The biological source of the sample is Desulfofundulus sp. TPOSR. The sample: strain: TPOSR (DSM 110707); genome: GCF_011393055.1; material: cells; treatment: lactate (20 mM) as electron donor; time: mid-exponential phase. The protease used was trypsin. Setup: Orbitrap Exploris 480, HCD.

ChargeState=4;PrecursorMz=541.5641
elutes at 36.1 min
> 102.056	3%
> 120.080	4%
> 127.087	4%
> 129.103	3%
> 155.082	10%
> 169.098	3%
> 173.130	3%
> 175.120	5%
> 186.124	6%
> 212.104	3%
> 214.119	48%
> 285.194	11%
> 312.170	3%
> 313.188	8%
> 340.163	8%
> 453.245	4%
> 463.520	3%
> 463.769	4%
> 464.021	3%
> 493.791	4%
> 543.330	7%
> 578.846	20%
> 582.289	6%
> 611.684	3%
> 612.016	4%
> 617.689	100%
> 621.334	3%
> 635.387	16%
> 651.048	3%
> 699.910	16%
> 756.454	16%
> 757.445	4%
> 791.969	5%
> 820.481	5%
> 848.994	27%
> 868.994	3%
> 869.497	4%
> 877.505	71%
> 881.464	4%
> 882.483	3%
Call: GGVVPGGGALELAVAREVEKVR
Confidence: near certain
Mods: none; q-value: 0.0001; Source protein: Chaperonin GroEL (HSP60 family) (SAMN02745219_00085, A0A1M6AB89); Protein positions: 388-409; Neutral mass: 2162.227 Da
Fragment ions: 102.06 is immonium E, 127.09 is internal-PG-CO, 155.08 is internal-PG, 175.12 is y1, 186.12 is a3, 212.10 is internal-PGG, 214.12 is b3, 285.19 is a4, 313.19 is b4, 340.16 is internal-PGGGA, 453.25 is internal-PGGGAL, 493.79 is y8²⁺, 543.33 is y9²⁺, 578.85 is y10²⁺, 617.69 is y18³⁺, 635.39 is y11²⁺, 699.91 is y12²⁺, 756.45 is y13²⁺, 791.97 is y14²⁺, 820.48 is y15²⁺, 848.99 is y16²⁺, 868.99 is y17-NH3²⁺, 869.50 is y17-NH3²⁺ M+1, 877.51 is y17²⁺